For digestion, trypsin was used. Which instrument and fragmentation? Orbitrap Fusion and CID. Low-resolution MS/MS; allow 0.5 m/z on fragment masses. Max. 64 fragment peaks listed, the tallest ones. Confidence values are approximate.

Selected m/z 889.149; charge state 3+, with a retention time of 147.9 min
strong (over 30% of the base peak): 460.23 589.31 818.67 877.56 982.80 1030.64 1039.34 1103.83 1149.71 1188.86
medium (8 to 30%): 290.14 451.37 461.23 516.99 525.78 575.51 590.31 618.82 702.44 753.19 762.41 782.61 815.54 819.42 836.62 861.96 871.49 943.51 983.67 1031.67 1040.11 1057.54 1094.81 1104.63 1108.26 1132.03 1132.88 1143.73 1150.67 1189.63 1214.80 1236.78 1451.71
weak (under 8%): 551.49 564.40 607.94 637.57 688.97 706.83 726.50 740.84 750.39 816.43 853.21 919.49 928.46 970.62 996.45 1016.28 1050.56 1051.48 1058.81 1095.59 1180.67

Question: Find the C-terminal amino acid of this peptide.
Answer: The residue is arginine (R).

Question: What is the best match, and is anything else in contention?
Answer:
- (tmtpro)-SDVTETLVSGTQLSQLIEGLDR 99%

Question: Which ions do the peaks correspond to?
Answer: 290.14 -> y2; 460.23 -> y4; 461.23 -> y4 13C; 575.51 -> b8²⁺; 589.31 -> y5; 590.31 -> y5 13C; 688.97 -> b11-H2O²⁺; 702.44 -> y6; 753.19 -> b12-H2O²⁺; 815.54 -> y7; 816.43 -> y7 13C; 818.67 -> b13²⁺; 836.62 -> b5; 853.21 -> b14-H2O²⁺; 861.96 -> b14²⁺; 919.49 -> b6-H2O; 943.51 -> y8; 982.80 -> b16²⁺; 1030.64 -> y9; 1031.67 -> y9 13C; 1039.34 -> b17²⁺; 1050.56 -> b7; 1094.81 -> b18-H2O²⁺; 1103.83 -> b18²⁺; 1132.03 -> b19²⁺; 1143.73 -> y10; 1149.71 -> b8; 1150.67 -> b8 13C; 1188.86 -> b20²⁺; 1236.78 -> b9

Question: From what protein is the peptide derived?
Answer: Neogenin (NEO1, Q92859), residues 680 to 701.

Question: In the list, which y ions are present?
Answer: y2, y4, y5, y6, y7, y8, y9 and y10.

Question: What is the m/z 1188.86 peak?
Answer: m/z 1188.86 corresponds to b20²⁺, i.e. the first 20 residues (SDVTETLVSGTQLSQLIEGL), charge 2+.